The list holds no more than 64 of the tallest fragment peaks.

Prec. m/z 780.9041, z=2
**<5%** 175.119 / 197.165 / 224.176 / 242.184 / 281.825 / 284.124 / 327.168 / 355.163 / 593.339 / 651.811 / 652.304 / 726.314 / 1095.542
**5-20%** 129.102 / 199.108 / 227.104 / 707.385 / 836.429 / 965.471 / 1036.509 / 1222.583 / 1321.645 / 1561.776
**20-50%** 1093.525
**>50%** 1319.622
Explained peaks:
  175.119 y1
  199.108 int(PE-CO)
  224.176 b2-H2O
  227.104 int(PE)
  242.184 b2
  284.124 int(PEG)
  355.163 int(PEGA)
  593.339 y5
  651.811 y12-NH3++
  707.385 y6
  836.429 y7
  965.471 y8
  1036.509 y9
  1093.525 y10
  1222.583 y11
  1319.622 y12
Possible identities: {"KLPEGAEENSFAIR": 0.99}
PTMs: none | Elemental formula: C68H109N19O23 | Monoisotopic mass: 1559.7944 Da | Explained intensity: 84% | Bonds covered: 9 of 13 | Protein's organism: Trichoplusia ni

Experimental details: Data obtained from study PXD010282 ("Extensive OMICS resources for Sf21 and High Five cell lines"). The study's record names Spodoptera frugiperda and Trichoplusia ni. Sample details: strain: High Five; material: cells; extract: tryptic peptides, high pH reversed-phase prefractionated; method: MaxQuant Andromeda peak list, HCD FTMS. The proteins had been digested by trypsin. These are deconvoluted peaks, so an ion of higher charge, the precursor included, can appear at its 1+ m/z.